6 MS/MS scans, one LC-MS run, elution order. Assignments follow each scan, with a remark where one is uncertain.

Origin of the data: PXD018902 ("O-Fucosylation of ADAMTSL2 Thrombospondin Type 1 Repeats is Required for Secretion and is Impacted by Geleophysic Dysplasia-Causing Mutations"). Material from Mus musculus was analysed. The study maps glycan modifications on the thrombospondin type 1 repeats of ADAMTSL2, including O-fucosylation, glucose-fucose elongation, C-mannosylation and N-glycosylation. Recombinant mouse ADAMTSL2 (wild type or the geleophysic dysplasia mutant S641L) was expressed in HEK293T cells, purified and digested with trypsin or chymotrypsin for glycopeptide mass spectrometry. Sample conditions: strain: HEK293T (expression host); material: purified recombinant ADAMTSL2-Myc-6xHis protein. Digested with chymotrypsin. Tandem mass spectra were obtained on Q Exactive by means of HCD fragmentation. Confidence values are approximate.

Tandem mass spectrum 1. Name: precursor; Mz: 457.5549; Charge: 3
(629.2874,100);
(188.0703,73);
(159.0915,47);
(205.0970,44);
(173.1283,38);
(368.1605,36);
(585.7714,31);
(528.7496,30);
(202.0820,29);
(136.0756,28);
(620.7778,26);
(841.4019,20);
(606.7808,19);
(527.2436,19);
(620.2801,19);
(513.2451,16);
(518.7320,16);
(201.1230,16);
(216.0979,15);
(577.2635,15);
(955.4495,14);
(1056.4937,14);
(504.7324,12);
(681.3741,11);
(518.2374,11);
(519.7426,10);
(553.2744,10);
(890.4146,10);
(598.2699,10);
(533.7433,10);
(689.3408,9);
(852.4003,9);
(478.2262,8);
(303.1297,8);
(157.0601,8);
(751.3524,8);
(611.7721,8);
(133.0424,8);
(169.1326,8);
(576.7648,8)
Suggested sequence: LSNTNC[+57.0215]KK[+57.0215]YW (confidence 70%); alternatively LSNTNC[+57.0215]K[+57.0215]KYW (confidence 5%)
Localization is not certain.
Identified fragments under the best match:
133.04,immonium C(cam)
136.08,immonium Y
159.09,immonium W
173.13,a2
201.12,b2
202.08,internal SN
205.10,y1
216.10,internal NT
303.13,internal SNT
368.16,y2
478.23,y6++
519.74,y7-H2O++
528.75,y7++
553.27,y3
576.76,y8-H2O++
577.26,y8-NH3++
585.77,y8++
620.28,y9-H2O++
620.78,y9-NH3++
629.29,y9++
681.37,y4
841.40,y5
955.45,y6
1056.49,y7

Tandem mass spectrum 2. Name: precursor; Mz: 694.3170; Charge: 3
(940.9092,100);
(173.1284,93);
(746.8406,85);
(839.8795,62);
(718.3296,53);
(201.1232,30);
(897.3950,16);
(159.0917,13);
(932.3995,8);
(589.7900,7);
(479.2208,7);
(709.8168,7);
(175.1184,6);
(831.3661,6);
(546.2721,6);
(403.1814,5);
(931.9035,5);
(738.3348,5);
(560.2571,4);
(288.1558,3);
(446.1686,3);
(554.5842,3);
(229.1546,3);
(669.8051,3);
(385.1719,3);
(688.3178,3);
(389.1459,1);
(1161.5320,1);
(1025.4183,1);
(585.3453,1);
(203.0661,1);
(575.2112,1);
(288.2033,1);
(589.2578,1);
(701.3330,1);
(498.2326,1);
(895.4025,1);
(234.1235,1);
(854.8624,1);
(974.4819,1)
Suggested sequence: TVSDWGPC[+57.0215]SGSC[+57.0215]GQGRTIR (confidence 99%)
Backbone bonds with an ion: 10 of 18
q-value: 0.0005
Residues the ladder does not order: T1-V2, G10-T17
Identified fragments:
159.09,immonium W
173.13,a2
175.12,y1
201.12,b2
203.07,internal SD
288.16,b3
288.20,y2
385.17,b4-H2O
389.15,internal SDW
403.18,b4
446.17,internal SDWG
546.27,y10++
585.35,y5-NH3
589.26,b5
589.79,y11++
669.81,y12++
688.32,parent-H2O+++
709.82,y13-NH3++
718.33,y13++
738.33,y14-NH3++
746.84,y14++
831.37,y15-NH3++
839.88,y15++
897.40,y16++
931.90,y17-H2O++
932.40,y17-NH3++
940.91,y17++
1161.53,y11-NH3

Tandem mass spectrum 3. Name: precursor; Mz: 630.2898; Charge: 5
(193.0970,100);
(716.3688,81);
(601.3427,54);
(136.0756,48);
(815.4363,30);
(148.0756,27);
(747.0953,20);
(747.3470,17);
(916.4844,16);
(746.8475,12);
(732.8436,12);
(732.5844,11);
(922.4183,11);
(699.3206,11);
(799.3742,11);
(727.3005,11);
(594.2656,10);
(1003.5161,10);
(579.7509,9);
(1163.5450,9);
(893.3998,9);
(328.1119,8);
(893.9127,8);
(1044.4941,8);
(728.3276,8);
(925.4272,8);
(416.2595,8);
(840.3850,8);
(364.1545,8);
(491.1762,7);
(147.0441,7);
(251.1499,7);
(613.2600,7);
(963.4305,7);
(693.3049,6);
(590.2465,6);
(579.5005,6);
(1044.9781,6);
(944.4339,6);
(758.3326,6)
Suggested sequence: YPDDYVH[+57.0215]ISSKPC[+57.0215]DLHC[+57.0215]STVDGQRQL (confidence 20%); alternatively [+57.0215]-YPDDYVHISSKPC[+57.0215]DLHC[+57.0215]STVDGQRQL (confidence 5%); alternatively YPDDYVHISSK[+57.0215]PC[+57.0215]DLHC[+57.0215]STVDGQRQL (confidence 5%)
Localization is not certain.
Identified fragments under the best match:
136.08,immonium Y
251.15,internal LH
328.11,internal PDD
416.26,y3
491.18,b4
590.25,internal PDDYV
601.34,y5
716.37,y6
815.44,y7
893.40,y15++
916.48,y8
963.43,b24+++
1003.52,y9
1163.55,y10

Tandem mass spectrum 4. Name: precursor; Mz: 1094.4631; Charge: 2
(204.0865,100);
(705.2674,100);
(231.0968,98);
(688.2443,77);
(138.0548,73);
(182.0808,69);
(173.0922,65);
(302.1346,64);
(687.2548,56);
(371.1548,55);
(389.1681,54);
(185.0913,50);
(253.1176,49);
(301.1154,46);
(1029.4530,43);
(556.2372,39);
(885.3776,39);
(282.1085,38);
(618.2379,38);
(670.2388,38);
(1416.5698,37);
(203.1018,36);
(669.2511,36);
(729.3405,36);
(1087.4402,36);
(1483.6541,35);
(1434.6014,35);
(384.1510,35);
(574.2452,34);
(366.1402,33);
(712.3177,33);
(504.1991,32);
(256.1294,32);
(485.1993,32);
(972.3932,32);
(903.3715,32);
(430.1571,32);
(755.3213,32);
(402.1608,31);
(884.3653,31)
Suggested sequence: TEASDNSPTSNSLEGGADTTAY (confidence 99%)
Backbone bonds with an ion: 11 of 21
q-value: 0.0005
Residues the ladder does not order: T1-E2, P8-T9, S10-L13, G15-T20
Identified fragments:
173.09,internal TA
182.08,y1
185.09,internal SP
203.10,a2
231.10,b2
253.12,y2
301.12,internal GGAD
302.13,b3
371.15,b4-H2O
389.17,b4
504.20,b5
618.24,b6
687.25,b7-H2O
688.24,b7-NH3
705.27,b7
755.32,y8
884.37,y9
903.37,b9
972.39,b10-H2O
1416.57,b14-NH3
1483.65,y15

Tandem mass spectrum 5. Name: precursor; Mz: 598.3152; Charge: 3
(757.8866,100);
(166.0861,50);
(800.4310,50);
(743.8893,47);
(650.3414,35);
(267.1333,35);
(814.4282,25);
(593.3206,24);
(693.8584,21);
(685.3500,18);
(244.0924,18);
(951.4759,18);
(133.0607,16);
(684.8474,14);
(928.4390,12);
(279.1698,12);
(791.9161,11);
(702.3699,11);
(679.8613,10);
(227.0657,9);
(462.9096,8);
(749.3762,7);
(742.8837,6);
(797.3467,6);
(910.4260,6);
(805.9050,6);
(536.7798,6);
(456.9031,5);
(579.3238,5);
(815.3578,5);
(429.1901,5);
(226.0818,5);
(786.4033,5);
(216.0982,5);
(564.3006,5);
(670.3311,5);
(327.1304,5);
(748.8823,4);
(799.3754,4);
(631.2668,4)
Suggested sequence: [+57.0215]-RQTSSERLGLNSQLF (confidence 20%); alternatively RQTSSE[+57.0215]RLGLNSQLF (confidence 5%)
Localization is not certain.
Identified fragments under the best match:
166.09,y1
216.10,internal SQ
279.17,y2
536.78,b9++
593.32,b10++
650.34,b11++
684.85,b12-H2O++
685.35,b12-NH3++
693.86,b12++
748.88,b13-H2O++
749.38,b13-NH3++
757.89,b13++
814.43,b14++

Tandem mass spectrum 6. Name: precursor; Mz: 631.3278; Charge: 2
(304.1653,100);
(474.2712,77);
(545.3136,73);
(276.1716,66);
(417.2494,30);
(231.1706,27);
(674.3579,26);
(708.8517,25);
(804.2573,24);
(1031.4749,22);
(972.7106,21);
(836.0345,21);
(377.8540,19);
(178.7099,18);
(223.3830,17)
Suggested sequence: [+57.0215]-VFLGAEDGGQVL (confidence 75%)
Identified fragments:
231.17,y2
276.17,a2
304.17,b2
417.25,b3
474.27,b4
545.31,b5
1031.47,b10